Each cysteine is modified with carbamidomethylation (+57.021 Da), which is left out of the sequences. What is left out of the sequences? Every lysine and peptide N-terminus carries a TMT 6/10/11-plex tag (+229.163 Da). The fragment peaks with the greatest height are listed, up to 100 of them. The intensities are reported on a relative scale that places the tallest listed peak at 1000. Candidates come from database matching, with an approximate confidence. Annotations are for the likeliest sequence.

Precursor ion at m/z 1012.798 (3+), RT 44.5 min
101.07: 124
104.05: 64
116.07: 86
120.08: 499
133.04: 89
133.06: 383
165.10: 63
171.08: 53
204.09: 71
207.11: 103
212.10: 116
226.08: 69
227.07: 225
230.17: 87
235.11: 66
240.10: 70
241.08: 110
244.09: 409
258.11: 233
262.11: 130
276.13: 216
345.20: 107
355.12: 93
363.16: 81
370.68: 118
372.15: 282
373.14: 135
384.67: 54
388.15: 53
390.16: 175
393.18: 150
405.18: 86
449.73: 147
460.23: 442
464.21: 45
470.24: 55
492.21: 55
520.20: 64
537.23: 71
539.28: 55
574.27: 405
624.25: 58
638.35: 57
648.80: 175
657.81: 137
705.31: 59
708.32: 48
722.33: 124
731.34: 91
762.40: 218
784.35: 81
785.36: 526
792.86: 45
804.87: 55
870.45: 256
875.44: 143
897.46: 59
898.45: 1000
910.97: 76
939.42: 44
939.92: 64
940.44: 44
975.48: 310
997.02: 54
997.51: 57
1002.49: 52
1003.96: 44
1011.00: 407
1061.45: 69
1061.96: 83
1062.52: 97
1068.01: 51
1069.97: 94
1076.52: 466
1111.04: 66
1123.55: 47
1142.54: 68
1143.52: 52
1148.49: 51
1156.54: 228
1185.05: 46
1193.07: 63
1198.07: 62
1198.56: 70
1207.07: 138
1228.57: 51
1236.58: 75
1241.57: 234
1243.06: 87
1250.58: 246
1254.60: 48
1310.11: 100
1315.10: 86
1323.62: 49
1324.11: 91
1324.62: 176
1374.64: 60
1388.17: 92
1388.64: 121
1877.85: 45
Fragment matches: immonium Q 101.07 | immonium M 104.05 | immonium F 120.08 | immonium C(cam) 133.04 | y1 133.06 | int(SF-CO) 207.11 | int(NP) 212.10 | tag ion 230.17 | int(SF) 235.11 | int(QE-H2O) 240.10 | y2-H2O 244.09 | int(QE) 258.11 | y2 262.11 | int(FQ) 276.13 | b1 345.20 | int(SFQ) 363.16 | y3-H2O 372.15 | y3-NH3 373.14 | y3 390.16 | int(FQE) 405.18 | b2 460.23 | int(TSFQ) 464.21 | int(PPFQ) 470.24 | int(SFQE) 492.21 | y4-NH3 520.20 | y4 537.23 | b3 574.27 | b11²⁺ 762.40 | b5 785.36 | a6 870.45 | b13²⁺ 875.44 | b6 898.45 | b14²⁺ 910.97 | b15²⁺ 975.48 | b16-NH3²⁺ 1002.49 | b16²⁺ 1011.00 | b17-NH3²⁺ 1068.01 | y18²⁺ 1069.97 | b17²⁺ 1076.52 | b18²⁺ 1156.54 | b19-NH3²⁺ 1198.56 | b19²⁺ 1207.07 | b20-H2O²⁺ 1241.57 | b20²⁺ 1250.58 | b21-H2O²⁺ 1315.10 | b21²⁺ 1324.11 | b21²⁺ isotope 1324.62
First choice: DDNPNLPPFQRPEAEAMCTSFQEN
Posterior probability: 99%
Modified residues: only the fixed ones
Molecular formula: C126[13C]4H195N34[15N]O45S2
Intensity explained: 70%
Cleavages seen: 17 of 23
Source protein: Albumin (Alb, P02770)
Residues: 131-154
Species: Rattus norvegicus
Observed mass: 3035.372 Da
Stretches of unproven order: P4-N5, P7-R11, P12-E13

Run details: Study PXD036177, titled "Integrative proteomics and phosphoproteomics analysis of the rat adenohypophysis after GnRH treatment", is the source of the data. The analysed material came from Rattus norvegicus. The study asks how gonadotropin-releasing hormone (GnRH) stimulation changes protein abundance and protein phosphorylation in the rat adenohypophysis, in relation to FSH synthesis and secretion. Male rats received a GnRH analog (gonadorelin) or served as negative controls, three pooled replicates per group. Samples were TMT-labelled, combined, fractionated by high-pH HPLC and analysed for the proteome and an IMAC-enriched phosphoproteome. Enzymatic digestion was performed using trypsin. Instrument used: Q Exactive HF. Fragmentation used: HCD.